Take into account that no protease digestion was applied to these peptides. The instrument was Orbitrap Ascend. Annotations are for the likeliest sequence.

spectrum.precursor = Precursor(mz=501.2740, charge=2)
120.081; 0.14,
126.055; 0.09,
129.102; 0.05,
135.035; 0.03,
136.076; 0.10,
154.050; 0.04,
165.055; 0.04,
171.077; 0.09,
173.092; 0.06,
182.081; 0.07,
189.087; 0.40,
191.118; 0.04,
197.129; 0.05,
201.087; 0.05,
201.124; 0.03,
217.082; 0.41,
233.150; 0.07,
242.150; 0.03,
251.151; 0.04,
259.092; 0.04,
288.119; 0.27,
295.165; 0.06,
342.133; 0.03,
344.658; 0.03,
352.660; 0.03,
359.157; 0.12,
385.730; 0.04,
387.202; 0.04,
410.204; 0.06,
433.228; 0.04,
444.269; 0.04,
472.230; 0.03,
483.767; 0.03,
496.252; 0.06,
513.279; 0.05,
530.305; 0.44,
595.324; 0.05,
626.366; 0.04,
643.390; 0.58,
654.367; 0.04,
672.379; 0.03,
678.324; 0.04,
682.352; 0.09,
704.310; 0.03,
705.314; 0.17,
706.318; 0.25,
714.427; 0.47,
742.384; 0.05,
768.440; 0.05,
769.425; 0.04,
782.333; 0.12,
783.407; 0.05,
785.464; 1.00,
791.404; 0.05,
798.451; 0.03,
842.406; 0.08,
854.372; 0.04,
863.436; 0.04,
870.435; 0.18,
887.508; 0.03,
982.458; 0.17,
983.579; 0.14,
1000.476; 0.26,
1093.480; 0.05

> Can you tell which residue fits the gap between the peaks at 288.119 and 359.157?
The peaks are 71.038 apart, matching alanine (A) with residue mass 71.037.

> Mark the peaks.
internal EA-CO (173.092); a2 (189.087); internal EA (201.087); b2 (217.082); y2-H2O (242.150); b3 (288.119); b4 (359.157); y4-NH3 (513.279); y4 (530.305); y5-NH3 (626.366); y5 (643.390); y6 (714.427); b7 (742.384); y7-NH3 (768.440); y7 (785.464)

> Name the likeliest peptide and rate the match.
SEAAINRQI (secure)
Another precursor seems to contribute: MSTSVTRGY (2+, m/z 501.24): y1 (182.081); y4 (496.252); y5 (595.324); y6 (682.352); y8 (870.435)